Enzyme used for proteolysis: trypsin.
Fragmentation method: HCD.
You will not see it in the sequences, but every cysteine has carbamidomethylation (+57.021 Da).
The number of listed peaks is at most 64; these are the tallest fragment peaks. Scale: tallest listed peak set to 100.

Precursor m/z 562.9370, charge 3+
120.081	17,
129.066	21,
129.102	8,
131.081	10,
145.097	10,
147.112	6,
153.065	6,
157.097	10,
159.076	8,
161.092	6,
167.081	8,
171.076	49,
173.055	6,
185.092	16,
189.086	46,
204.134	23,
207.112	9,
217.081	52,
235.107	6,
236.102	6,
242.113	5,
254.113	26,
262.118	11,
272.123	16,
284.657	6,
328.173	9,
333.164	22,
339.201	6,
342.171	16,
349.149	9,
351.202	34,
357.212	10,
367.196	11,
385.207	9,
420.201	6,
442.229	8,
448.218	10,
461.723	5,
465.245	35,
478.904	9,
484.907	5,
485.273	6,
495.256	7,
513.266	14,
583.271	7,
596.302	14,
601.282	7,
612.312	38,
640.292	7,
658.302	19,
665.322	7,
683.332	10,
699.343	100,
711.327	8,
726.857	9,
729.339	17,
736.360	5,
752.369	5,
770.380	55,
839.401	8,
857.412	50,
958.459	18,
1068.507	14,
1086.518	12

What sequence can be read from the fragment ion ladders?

With m/z 562.9370 and charge 3+, the precursor has a neutral mass of 1685.789 Da.

Here is the y series, read from the C-terminus and starting from water plus a proton (19.018):
y1 147.112: +128.094 = K
y2 204.134: +57.022 = G
y3 351.202: +147.068 = F
y4 465.245: +114.043 = N
y5 612.312: +147.067 = F
y6 699.343: +87.031 = S
y7 770.380: +71.037 = A
y8 857.412: +87.032 = S
y9 958.459: +101.047 = T
y? 1086.518: +128.059 = a gap that may be Q, or A + G (this step gives no order)
Final y -> MH+: 600.28 = a gap, left open

b ions, from the N-terminus, starting at a proton (1.007):
b2 217.081: +216.074 = a gap that may be D + T, or E + S (this step gives no order)
b? 601.282: +384.201 = a gap, left open
b? 658.302: +57.020 = G
b? 729.339: +71.037 = A

Partial sequence: <216.074><384.201>GATSASFNFGK.

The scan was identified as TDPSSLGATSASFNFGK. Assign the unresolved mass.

TD weighs 216.075, for the gap of 216.074.
PSSL weighs 384.201, for the gap of 384.201.
The whole peptide comes to 1685.790 Da, against 1685.789 measured.

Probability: 0.99
Matched peaks: 147.112: y1; 204.134: y2; 351.202: y3; 465.245: y4; 612.312: y5; 699.343: y6; 770.380: y7; 857.412: y8; 958.459: y9; 1086.518: y11; 217.081: b2; 601.282: b6; 658.302: b7; 729.339: b8; 129.102: y1-H2O; 448.218: y4-NH3; 752.369: y7-H2O; 839.401: y8-H2O; 420.201: y8-H2O²⁺; 1068.507: y11-H2O; 726.857: y15-H2O²⁺; 583.271: b6-H2O; 640.292: b7-H2O; 711.327: b8-H2O; 189.086: a2; 129.066: internal GA; 131.081: internal SA-CO; 157.097: internal PS-CO; 159.076: internal SA; 167.081: internal PS-H2O; 185.092: internal PS; 207.112: internal SF-CO; 235.107: internal SF; 254.113: internal PSS-H2O; 262.118: internal FN; 272.123: internal PSS; 349.149: internal SFN; 385.207: internal PSSL; 442.229: internal PSSLG; 513.266: internal PSSLGA; 120.081: immonium F